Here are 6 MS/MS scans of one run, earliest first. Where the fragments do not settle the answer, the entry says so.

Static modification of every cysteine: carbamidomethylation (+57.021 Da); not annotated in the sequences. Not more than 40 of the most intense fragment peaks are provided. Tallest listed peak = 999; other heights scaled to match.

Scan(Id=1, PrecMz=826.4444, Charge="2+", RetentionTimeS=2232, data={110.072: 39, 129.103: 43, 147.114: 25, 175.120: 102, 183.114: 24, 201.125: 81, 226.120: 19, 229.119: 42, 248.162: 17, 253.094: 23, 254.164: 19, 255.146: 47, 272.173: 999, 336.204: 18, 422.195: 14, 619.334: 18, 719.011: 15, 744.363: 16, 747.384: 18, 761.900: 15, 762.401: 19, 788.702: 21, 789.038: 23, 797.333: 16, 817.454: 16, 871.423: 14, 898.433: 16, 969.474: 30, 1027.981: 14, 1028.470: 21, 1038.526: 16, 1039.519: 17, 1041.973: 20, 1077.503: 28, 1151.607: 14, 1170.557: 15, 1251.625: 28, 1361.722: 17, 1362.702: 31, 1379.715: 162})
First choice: KPQQHQQYIIDPR at M+1
Reliability: secure, 99%
Could also be: none close
Annotated peaks:
mz,ion
175.120,y1
272.173,y2
761.900,y12 2+
619.334,b5
747.384,b6
1038.526,b8
1151.607,b9
1379.715,b11
254.164,y2-H2O
255.146,y2-NH3
336.204,b3-H2O
1361.722,b11-H2O
1362.702,b11-NH3
201.125,int(ID-CO)
226.120,int(PQ)
229.119,int(ID)
110.072,immonium H
762.401,y12 2+ isotope

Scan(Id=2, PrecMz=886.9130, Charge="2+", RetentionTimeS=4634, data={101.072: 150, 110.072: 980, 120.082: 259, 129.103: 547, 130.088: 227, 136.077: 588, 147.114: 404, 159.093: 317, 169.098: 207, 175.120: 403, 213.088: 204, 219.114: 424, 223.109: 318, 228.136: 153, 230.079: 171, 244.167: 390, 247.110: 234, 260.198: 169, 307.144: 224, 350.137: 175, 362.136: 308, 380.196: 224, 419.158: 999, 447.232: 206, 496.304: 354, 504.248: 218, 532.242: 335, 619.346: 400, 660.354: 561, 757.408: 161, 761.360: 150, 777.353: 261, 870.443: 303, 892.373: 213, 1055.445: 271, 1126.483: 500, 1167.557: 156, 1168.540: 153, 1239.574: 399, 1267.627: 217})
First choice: SYPAWGYQQGEVVCK at M+1
Reliability: uncertain, 55%
Could also be: none close
Annotated peaks:
mz,ion
147.114,y1
307.144,y2
1167.557,y10
761.360,y13 2+
129.103,y1-H2O
130.088,y1-NH3
223.109,a2
101.072,immonium Q
136.077,immonium Y
159.093,immonium W

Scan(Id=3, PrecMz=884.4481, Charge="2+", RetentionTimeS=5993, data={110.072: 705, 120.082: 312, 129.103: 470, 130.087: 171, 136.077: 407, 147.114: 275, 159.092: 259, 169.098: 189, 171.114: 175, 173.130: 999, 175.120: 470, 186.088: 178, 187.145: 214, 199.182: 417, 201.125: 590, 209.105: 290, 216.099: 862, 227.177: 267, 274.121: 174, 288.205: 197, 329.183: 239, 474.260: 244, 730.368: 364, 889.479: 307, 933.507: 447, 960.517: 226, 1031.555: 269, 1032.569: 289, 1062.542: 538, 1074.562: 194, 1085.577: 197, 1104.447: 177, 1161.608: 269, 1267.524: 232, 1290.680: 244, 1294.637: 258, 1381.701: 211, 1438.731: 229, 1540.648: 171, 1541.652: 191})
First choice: SIGQGYVGNFVNNEIR at M+1
Reliability: favoured, 80%
Could also be: none close
Annotated peaks:
mz,ion
175.120,y1
288.205,y2
1062.542,y9
1161.608,y10
1381.701,y12
201.125,b2
173.130,a2
120.082,immonium F
136.077,immonium Y

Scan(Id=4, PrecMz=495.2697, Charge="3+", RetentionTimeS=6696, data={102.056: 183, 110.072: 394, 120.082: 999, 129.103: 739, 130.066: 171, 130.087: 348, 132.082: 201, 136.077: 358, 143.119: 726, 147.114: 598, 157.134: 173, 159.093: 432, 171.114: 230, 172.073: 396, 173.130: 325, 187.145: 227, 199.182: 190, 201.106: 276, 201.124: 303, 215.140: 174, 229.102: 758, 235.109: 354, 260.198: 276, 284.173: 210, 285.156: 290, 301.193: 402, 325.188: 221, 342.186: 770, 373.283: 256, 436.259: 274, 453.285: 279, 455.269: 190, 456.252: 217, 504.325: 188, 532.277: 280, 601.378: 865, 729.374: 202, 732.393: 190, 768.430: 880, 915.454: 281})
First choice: AVGNIIWSAWTHK at M+1
Reliability: secure, 98%
Could also be: none close
Annotated peaks:
mz,ion
147.114,y1
284.173,y2
729.374,y6
915.454,y7
171.114,b2
455.269,b5
129.103,y1-H2O
130.087,y1-NH3
143.119,a2
285.156,int(GNI)
110.072,immonium H
159.093,immonium W

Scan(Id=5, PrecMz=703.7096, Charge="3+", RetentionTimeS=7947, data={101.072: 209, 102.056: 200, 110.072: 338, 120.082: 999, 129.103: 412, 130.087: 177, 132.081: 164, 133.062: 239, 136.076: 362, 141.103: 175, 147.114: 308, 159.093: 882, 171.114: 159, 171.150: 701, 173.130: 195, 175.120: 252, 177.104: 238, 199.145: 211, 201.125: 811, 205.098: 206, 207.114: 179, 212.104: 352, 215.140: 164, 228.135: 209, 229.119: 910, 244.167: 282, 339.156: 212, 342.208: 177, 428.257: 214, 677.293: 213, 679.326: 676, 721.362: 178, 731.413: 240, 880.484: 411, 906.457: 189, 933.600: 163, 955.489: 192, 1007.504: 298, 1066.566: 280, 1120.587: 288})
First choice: VVPNVDNHLLTNLPEMFR at M+1
Reliability: probable, 90%
Could also be: none close
Annotated peaks:
mz,ion
175.120,y1
679.326,y5
906.457,y7
1007.504,y8
1120.587,y9
955.489,y16 2+
199.145,b2
721.362,b7-NH3
171.150,a2
102.056,immonium E
110.072,immonium H
120.082,immonium F

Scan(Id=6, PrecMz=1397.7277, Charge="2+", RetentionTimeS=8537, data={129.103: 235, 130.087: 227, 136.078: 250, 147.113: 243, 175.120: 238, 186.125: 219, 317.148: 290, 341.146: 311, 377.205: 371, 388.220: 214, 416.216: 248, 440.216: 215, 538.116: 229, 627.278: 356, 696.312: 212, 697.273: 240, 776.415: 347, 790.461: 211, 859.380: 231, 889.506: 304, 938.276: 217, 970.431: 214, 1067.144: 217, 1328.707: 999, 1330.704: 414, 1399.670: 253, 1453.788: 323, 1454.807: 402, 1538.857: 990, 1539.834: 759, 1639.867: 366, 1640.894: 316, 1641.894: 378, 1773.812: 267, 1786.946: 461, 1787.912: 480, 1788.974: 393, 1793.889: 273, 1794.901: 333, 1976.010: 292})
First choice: TTNVNNSYIFTPIPNEVINATITEK at M+1
Reliability: probable, 90%
Could also be: none close
Annotated peaks:
mz,ion
147.113,y1
377.205,y3
776.415,y7
889.506,y8
1328.707,y12
1538.857,y14
1639.867,y15
1786.946,y16
317.148,b3
416.216,b4
129.103,y1-H2O
130.087,y1-NH3
627.278,b6-NH3
388.220,a4
341.146,int(PNE)
440.216,int(PNEV)
136.078,immonium Y

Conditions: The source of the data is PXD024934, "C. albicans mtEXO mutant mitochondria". The sample material stems from Candida albicans. Sample conditions: material: isolated mitochondria; extract: FASP trypsin digest. For digestion, trypsin was used. Acquisition: HCD on LTQ Orbitrap Elite.